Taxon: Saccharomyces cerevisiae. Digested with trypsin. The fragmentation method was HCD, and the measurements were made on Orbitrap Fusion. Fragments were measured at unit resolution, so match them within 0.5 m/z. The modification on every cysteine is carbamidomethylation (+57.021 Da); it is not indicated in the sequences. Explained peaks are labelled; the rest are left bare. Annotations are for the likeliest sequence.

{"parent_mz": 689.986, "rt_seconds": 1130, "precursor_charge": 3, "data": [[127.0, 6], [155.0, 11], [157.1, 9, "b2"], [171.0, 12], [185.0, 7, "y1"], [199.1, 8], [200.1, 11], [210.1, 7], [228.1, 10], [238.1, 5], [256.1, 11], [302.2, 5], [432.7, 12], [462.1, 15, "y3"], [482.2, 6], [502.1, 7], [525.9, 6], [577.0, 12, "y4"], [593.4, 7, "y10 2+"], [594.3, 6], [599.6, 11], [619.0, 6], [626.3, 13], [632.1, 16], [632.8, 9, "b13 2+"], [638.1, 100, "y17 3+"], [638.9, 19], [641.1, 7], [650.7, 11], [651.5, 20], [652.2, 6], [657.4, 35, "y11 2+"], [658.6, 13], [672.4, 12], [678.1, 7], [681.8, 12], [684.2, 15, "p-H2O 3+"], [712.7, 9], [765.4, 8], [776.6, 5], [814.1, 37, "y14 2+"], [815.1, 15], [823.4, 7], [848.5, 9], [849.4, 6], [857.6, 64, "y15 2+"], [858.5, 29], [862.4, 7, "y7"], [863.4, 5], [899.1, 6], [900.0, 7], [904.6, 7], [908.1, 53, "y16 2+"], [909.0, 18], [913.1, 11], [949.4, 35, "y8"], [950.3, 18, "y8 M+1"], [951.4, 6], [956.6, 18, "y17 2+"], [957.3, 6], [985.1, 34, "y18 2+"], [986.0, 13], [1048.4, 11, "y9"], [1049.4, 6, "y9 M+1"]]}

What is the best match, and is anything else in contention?
VGPTSGQQQHVSGNNDYNR(+10.01)
Posterior probability: 99%

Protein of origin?
Protein NAM8 (NAM8, Q00539), residues 237 to 255.

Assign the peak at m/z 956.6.
m/z 956.6 = y17 2+; the last 17 residues (PTSGQQQHVSGNNDYNR), charge 2+.